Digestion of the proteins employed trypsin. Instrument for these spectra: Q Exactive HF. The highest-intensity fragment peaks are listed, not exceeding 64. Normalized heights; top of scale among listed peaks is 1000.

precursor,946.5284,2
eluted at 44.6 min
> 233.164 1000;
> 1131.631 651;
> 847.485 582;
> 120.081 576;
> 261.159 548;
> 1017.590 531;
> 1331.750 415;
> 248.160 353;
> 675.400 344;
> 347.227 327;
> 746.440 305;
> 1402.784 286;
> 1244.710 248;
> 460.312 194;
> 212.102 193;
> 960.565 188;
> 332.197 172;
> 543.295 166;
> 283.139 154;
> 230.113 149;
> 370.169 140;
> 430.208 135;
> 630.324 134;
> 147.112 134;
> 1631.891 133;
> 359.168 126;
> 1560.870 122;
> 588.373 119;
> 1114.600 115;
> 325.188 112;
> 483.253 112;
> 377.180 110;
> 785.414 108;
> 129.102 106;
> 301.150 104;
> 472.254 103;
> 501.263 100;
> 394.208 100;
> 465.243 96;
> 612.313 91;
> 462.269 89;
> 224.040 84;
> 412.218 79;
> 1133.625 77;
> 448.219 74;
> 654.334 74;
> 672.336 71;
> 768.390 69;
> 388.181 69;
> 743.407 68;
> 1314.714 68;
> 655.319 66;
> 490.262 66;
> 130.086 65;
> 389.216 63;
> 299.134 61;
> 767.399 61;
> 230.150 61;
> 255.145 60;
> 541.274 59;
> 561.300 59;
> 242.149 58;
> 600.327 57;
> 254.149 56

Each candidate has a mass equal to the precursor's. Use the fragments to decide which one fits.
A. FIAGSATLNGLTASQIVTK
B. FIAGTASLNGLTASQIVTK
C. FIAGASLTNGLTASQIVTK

Answer: B

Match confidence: confident, 99%
Identified fragments: 147.112 is y1+ +K, 248.160 is y2+ +T, 347.227 is y3+ +V, 460.312 is y4+ +I, 588.373 is y5+ +Q, 675.400 is y6+ +S, 746.440 is y7+ +A, 847.485 is y8+ +T, 960.565 is y9+ +L, 1017.590 is y10+ +G, 1131.631 is y11+ +N, 1244.710 is y12+ +L, 1331.750 is y13+ +S, 1402.784 is y14+ +A, 1631.891 is y17+ +AGT, 261.159 is b2+ +FI, 332.197 is b3+ +A, 389.216 is b4+ +G, 490.262 is b5+ +T, 561.300 is b6+ +A, 129.102 is y1-H2O+, 130.086 is y1-NH3+, 230.150 is y2-H2O+, 1114.600 is y11-NH3+, 1314.714 is y13-NH3+, 472.254 is b5-H2O+, 543.295 is b6-H2O+, 630.324 is b7-H2O+, 743.407 is b8-H2O+, 233.164 is a2+, 462.269 is a5+, 212.102 is AGT-H2O internal, 230.113 is AGT internal, 242.149 is QI internal, 301.150 is AGTA internal, 388.181 is TASQ internal, 120.081 is imm F